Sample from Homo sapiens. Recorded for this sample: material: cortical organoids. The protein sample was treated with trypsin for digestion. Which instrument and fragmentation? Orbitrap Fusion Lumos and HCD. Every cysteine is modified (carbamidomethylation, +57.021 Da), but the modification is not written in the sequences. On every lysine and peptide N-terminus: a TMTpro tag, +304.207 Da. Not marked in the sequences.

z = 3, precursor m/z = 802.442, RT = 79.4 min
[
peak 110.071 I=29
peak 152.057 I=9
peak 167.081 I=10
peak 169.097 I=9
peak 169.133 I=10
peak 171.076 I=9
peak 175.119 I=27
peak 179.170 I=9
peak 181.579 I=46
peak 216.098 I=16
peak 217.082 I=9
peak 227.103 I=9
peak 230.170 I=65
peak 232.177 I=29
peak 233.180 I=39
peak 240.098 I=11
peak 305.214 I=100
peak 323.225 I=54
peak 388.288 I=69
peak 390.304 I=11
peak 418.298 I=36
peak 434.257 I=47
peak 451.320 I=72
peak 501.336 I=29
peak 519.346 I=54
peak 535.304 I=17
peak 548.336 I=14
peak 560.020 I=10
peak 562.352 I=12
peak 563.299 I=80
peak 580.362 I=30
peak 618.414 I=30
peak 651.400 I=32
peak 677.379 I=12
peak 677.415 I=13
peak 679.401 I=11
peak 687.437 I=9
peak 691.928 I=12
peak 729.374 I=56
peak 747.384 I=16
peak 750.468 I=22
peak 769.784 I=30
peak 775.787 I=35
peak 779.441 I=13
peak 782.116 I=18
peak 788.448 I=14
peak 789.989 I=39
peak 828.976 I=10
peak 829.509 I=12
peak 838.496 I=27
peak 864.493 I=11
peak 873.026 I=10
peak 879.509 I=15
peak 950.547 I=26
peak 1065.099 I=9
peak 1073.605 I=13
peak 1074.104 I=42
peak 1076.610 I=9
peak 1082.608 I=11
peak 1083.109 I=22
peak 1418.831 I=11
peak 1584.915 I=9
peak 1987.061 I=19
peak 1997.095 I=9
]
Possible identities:
#1 EEPS[+79.9663]PVKAEVAEK (99%)
Modifications: phosphorylation on S4
Calculated mass: 2404.3072 Da
Matched intensity: 41%
Cleavages seen: 10 of 12
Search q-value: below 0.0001
Source protein: Microtubule-associated protein 1B (MAP1B, P46821)
Precursor neutral mass: 2404.304 Da
Peak identities: {"tag ion": 305.214, "b1": 434.257, "y1": 451.320, "a2": 535.304, "y2-18": 562.352, "b2": 563.299, "y2": 580.362, "y3": 651.400, "b7-98^2+": 679.401, "y7^2+": 691.928, "b4-98": 729.374, "y4": 750.468, "precursor-98^3+": 769.784, "b9-98^2+": 779.441, "y9^2+": 789.989, "b10-98^2+": 828.976, "PVKAE internal": 829.509, "b11-98^2+": 864.493, "y11-98^2+": 873.026, "y5": 879.509, "y6": 950.547}